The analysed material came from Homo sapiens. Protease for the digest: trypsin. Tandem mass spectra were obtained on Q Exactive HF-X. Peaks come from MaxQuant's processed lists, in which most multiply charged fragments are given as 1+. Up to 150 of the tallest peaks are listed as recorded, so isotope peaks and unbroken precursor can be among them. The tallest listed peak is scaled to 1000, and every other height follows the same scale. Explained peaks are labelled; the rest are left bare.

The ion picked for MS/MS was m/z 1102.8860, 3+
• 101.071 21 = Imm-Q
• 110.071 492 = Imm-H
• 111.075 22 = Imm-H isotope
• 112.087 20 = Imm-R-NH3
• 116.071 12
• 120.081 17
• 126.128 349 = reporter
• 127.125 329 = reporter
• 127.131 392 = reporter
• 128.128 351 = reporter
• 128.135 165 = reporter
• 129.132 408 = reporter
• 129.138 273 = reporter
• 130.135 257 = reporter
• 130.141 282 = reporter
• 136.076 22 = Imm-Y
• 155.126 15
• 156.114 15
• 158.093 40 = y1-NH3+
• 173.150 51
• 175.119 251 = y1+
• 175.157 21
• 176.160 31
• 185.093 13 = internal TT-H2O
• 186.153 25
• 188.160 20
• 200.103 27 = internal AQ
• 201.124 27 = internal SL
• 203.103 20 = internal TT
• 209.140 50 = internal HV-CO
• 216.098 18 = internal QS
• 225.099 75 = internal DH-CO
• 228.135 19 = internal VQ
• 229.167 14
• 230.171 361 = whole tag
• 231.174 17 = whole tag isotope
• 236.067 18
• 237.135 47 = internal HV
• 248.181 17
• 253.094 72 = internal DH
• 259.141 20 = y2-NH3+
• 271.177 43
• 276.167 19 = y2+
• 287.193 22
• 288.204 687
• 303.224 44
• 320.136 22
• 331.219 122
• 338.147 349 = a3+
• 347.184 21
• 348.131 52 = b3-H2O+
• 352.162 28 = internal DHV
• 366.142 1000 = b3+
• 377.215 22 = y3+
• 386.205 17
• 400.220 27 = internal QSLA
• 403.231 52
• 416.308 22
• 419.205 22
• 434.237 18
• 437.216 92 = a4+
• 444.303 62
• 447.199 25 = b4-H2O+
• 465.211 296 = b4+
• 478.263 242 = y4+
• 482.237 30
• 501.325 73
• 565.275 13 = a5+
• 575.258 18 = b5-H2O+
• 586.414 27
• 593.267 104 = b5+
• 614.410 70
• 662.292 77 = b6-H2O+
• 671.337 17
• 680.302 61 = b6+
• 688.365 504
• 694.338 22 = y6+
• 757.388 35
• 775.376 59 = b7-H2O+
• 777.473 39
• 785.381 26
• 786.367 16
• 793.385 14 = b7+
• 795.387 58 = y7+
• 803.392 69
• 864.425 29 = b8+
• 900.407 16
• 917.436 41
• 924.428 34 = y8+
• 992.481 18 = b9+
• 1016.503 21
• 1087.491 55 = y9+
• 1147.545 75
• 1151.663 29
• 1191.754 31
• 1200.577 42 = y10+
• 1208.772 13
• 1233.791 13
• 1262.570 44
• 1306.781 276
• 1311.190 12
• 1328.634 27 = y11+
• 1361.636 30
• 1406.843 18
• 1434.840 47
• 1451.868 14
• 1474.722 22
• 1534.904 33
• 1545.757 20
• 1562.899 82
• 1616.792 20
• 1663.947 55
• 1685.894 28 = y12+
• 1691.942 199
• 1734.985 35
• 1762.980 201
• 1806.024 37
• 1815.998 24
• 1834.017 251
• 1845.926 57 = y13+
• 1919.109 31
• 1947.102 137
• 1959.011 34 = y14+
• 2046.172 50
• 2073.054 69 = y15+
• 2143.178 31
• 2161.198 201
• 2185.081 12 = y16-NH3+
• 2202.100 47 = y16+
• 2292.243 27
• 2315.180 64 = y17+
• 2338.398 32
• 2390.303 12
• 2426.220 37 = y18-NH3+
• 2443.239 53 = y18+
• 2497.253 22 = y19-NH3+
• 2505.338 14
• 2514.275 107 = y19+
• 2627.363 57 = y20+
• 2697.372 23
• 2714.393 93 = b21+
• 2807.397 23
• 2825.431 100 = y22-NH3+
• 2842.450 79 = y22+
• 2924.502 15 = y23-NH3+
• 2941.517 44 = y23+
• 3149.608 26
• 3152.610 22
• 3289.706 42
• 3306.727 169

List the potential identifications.
(ac)-ADHVQSLAQLENLC(cam)K(tmt)QLYETTDTTTR (prob. 99%)

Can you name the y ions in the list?
y1, y2, y3, y4, y6, y7, y8, y9, y10, y11, y12, y13, y14, y15, y16, y17, y18, y19, y20, y22 and y23.